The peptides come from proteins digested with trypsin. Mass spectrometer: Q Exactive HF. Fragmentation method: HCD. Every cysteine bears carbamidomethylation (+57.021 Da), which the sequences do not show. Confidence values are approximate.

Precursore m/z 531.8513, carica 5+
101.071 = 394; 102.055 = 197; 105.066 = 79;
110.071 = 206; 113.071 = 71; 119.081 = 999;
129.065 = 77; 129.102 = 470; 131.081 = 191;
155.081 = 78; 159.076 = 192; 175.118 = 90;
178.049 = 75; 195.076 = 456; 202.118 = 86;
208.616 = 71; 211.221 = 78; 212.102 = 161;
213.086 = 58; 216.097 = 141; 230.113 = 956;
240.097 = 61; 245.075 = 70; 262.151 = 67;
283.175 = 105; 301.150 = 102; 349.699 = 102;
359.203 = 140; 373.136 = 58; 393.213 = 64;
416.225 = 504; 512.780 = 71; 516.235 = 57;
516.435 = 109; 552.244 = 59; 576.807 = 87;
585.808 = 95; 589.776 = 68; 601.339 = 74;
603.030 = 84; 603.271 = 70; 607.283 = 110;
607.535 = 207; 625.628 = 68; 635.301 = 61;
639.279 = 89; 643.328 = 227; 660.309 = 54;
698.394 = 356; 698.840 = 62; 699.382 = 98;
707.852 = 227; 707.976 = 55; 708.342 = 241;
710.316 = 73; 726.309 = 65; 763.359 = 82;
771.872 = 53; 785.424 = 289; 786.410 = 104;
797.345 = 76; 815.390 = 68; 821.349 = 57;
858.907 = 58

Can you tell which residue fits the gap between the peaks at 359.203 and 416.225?
It works out to 57.022, which fits glycine (G) (residue mass 57.021).

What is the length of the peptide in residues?
Peptide length = 25 residues.

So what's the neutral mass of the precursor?
From (m/z − 1.00728) × 5 we get 2654.220 Da.

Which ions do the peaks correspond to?
101.071 = Imm-Q | 102.055 = Imm-E | 110.071 = Imm-H | 131.081 = int(AS-CO) | 155.081 = int(PG) | 159.076 = int(AS) | 175.118 = y(1)+ | 202.118 = a(2)+ | 208.616 = y(4)++ | 212.102 = b(2)-H2O+ | 213.086 = b(2)-NH3+ | 216.097 = int(SQ) | 230.113 = b(2)+ | 245.075 = int(ED) | 262.151 = y(2)+ | 283.175 = int(PGK) | 301.150 = b(3)+ | 349.699 = y(7)++ | 359.203 = y(3)+ | 373.136 = int(QED) | 393.213 = y(8)++ | 416.225 = y(4)+ | 512.780 = y(10)-NH3++ | 516.235 = b(5)+ | 576.807 = y(11)-H2O++ | 585.808 = y(11)++ | 601.339 = y(6)+ | 625.628 = y(18)+++ | 643.328 = y(12)++ | 698.394 = y(7)+ | 698.840 = y(13)-H2O++ | 707.852 = y(13)++ | 763.359 = b(7)-H2O+ | 771.872 = y(14)++ | 785.424 = y(8)+ | 815.390 = y(15)++ | 858.907 = y(16)++

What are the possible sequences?
TQASQQHSASSQEDEQKSPGKGPSR
Posterior probability: 0.99

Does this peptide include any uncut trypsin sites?
Missed cleavage count: 2; located after K17 and K21.

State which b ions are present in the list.
b2, b3 and b5.